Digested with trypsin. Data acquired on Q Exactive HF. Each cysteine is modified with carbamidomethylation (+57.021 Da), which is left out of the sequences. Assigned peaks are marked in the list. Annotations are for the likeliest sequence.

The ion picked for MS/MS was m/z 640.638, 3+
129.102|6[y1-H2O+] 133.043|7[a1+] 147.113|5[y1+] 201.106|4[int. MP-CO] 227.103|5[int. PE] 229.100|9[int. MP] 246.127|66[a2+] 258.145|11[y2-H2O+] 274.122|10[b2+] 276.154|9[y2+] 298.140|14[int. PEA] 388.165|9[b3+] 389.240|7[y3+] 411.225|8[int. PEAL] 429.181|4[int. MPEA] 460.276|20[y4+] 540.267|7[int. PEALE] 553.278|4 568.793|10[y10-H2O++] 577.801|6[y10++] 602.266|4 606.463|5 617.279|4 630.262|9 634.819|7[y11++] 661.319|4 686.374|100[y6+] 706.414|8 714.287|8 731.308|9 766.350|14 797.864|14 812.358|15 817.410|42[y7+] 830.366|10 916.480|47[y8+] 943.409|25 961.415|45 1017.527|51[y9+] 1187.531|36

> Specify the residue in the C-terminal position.
Lysine (K).

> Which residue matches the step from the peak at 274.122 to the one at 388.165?
The interval measures 114.043 and matches asparagine (N), residue mass 114.043.

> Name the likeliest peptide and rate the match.
CLNYTNHTVMPEALEK
Match probability: 99%
Lower-ranked matches: nothing close

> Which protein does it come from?
Alpha-1,4 glucan phosphorylase (PPAR00522_LOCUS10682, A0A7S0V133, Polytomella parva), residues 404 to 419.

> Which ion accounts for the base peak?
The signal at m/z 686.374 is annotated y6+: the last 6 residues (PEALEK), charge 1+.